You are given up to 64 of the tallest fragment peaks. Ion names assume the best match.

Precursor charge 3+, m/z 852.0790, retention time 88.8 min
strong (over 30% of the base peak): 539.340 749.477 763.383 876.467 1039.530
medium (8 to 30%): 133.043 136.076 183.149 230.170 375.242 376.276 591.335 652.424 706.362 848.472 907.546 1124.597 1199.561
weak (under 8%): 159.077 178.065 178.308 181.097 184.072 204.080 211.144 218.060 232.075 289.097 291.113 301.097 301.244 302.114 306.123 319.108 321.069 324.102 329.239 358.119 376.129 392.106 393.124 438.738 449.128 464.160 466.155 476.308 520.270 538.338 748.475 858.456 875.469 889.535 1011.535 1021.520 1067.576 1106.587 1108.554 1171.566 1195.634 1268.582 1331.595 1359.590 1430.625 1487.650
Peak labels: {"376.276": "y1 +K[TMT6plex]", "539.340": "y2 +Y", "652.424": "y3 +L", "749.477": "y4 +P", "375.242": "y4 2+", "907.546": "y6 +GT", "1067.576": "y7 +C[Carbamidomethyl]", "1124.597": "y8 +G", "1195.634": "y9 +A", "329.239": "b1 +[TMT6plex]-V", "476.308": "b2 +F", "591.335": "b3 +D", "706.362": "b4 +D", "763.383": "b5 +G", "876.467": "b6 +I", "1039.530": "b7 +Y", "1199.561": "b8 +C[Carbamidomethyl]", "1359.590": "b9 +C[Carbamidomethyl]", "1430.625": "b10 +A", "1487.650": "b11 +G", "889.535": "y6-H2O", "1106.587": "y8-H2O", "858.456": "b6-H2O", "1021.520": "b7-H2O", "301.244": "a1", "848.472": "a6", "1011.535": "a7", "1171.566": "a8", "1331.595": "a9", "159.077": "int GT", "183.149": "int PL-CO", "204.080": "int C[Carbamidomethyl]A-CO", "211.144": "int PL", "218.060": "int GC[Carbamidomethyl]", "232.075": "int C[Carbamidomethyl]A", "289.097": "int C[Carbamidomethyl]AG", "301.097": "int C[Carbamidomethyl]GT-H2O", "319.108": "int C[Carbamidomethyl]GT", "321.069": "int C[Carbamidomethyl]C[Carbamidomethyl]", "324.102": "int YC[Carbamidomethyl]", "376.129": "int GC[Carbamidomethyl]GT", "392.106": "int C[Carbamidomethyl]C[Carbamidomethyl]A", "449.128": "int C[Carbamidomethyl]C[Carbamidomethyl]AG", "133.043": "imm(C(cam))", "136.076": "imm(Y)", "230.170": "cleaved tag"}
Top candidate: [TMT6plex]-VFDDGIYC[Carbamidomethyl]C[Carbamidomethyl]AGC[Carbamidomethyl]GTPLYK[TMT6plex]
Confidence in the match: very high
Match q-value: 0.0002; Order not shown by the fragments: G13-T14

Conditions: Taxon: Arabidopsis thaliana. Sample conditions: strain: Col-4; material: seedlings; genotype: wild type; medium: half-strength Murashige and Skoog, 1% sucrose, agar; fraction: 5. The proteins underwent trypsin digestion. Tandem mass spectra were obtained on Orbitrap Fusion Lumos by means of HCD fragmentation.